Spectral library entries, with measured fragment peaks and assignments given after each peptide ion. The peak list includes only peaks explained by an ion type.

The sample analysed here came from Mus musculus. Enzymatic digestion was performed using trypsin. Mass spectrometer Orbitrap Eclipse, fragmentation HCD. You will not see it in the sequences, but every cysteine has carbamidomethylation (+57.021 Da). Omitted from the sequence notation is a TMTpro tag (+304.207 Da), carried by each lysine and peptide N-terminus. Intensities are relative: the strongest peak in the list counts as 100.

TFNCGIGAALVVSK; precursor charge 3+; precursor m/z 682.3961
200.103	6	GAA internal
305.215	9	intact tag
406.262	10	b1
451.320	60	y1
538.352	78	y2
553.331	10	b2
637.421	78	y3
667.374	20	b3
736.489	34	y4
827.405	19	b4
849.573	10	y5
867.400	9	b5-NH3
884.426	100	b5
997.510	15	b6
1054.532	10	b7
1125.567	11	b8
1196.606	17	b9
Estimated confidence: secure, 99%

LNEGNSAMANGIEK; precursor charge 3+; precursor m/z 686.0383
172.072	7	GN internal
203.085	5	AM internal
243.109	8	ANG internal
305.214	14	intact tag
390.304	4	a1
418.299	17	b1
451.320	59	y1
532.342	26	b2
562.352	15	y2-H2O
580.363	100	y2
661.384	23	b3
693.447	14	y3
718.406	26	b4
750.469	26	y4
804.454	9	a5
814.441	4	b5-H2O
832.449	24	b5
847.485	8	y5-NH3
864.511	20	y5
891.485	10	a6
901.470	19	b6-H2O
918.522	8	y6-NH3
919.480	21	b6
935.548	10	y6
962.523	9	a7
972.507	11	b7-H2O
973.491	8	b7-NH3
990.518	46	b7
1121.559	18	b8
1192.596	6	b9
Estimated confidence: secure, 99%

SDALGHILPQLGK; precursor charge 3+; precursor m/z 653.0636
110.071	56	imm H
226.119	13	PQ internal
305.215	7	intact tag
339.203	5	LPQ internal
415.259	3	y5-NH3++
423.772	8	y5++
443.241	77	b6++
451.320	29	y1
499.784	15	b7++
507.274	13	b2
508.342	37	y2
556.326	5	b8++
578.311	16	b3
621.426	26	y3
663.401	3	a4
691.396	18	b4
732.458	4	y4-NH3
748.417	100	b5
749.483	6	y4
846.537	58	y5
857.481	9	a6
885.476	20	b6
942.595	5	y6-NH3
959.622	9	y6
998.560	6	b7
1111.645	5	b8
Estimated confidence: secure, 99%

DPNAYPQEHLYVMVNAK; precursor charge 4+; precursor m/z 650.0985
110.071	19	imm H
136.076	41	imm Y
226.119	6	PQ internal
305.215	21	intact tag
355.161	9	PQE internal
420.242	52	b1
451.320	100	y1
492.221	7	PQEH internal
517.295	10	b2
522.357	38	y2
605.305	11	PQEHL internal
619.374	14	y3-NH3
631.338	24	b3
636.401	37	y3
674.380	7	a4
678.829	43	b9++
702.375	44	b4
718.441	9	y4-NH3
735.372	48	b10++
735.469	9	y4
768.368	15	PQEHLY internal
816.903	50	b11++
837.443	6	a5
865.438	39	b5
866.438	42	b12++
931.957	9	b13++
1219.591	14	b8
Estimated confidence: secure, 99%

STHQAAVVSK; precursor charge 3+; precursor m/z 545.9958
110.071	9	imm H
172.108	1	QA-CO internal
200.103	4	QA internal
242.150	1	AAV internal
266.125	1	HQ internal
271.140	4	QAA internal
305.215	3	intact tag
306.675	2	b3-H2O++
315.681	18	b3++
370.705	2	b4-H2O++
379.710	97	b4++
392.247	4	b1
406.223	3	b5-H2O++
406.715	6	b5-NH3++
415.229	100	b5++
441.741	1	b6-H2O++
442.234	7	b6-NH3++
450.747	74	b6++
451.320	17	y1
465.300	2	a2
475.284	5	b2-H2O
491.768	2	b7-NH3++
493.295	21	b2
494.810	1	y7-H2O++
500.281	9	b7++
520.342	1	y2-H2O
538.353	59	y2
540.319	1	precursor-NH3+++
602.359	11	a3
612.343	3	b3-H2O
619.411	1	y3-H2O
630.354	44	b3
637.422	52	y3
736.490	23	y4
758.413	3	b4
807.527	18	y5
829.450	3	b5
878.564	12	y6
900.487	3	b6
999.555	2	b7
1006.623	1	y7
Estimated confidence: secure, 99%

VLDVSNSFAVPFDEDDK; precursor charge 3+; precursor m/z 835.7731
120.081	63	imm F
184.072	7	SN-H2O internal
202.083	9	SN internal
217.134	20	PF-CO internal
235.108	6	SF internal
245.128	9	PF internal
305.215	20	intact tag
360.156	13	PFD internal
404.284	36	b1
451.320	40	y1
517.367	15	b2
566.347	18	y2
632.395	100	b3
681.374	14	y3
731.463	61	b4
800.485	28	b5-H2O
810.416	11	y4
818.496	45	b5
925.444	22	y5
932.536	10	b6
1001.559	37	b7-H2O
1019.568	21	b7
1072.508	7	y6
1169.566	31	y7
Estimated confidence: secure, 99%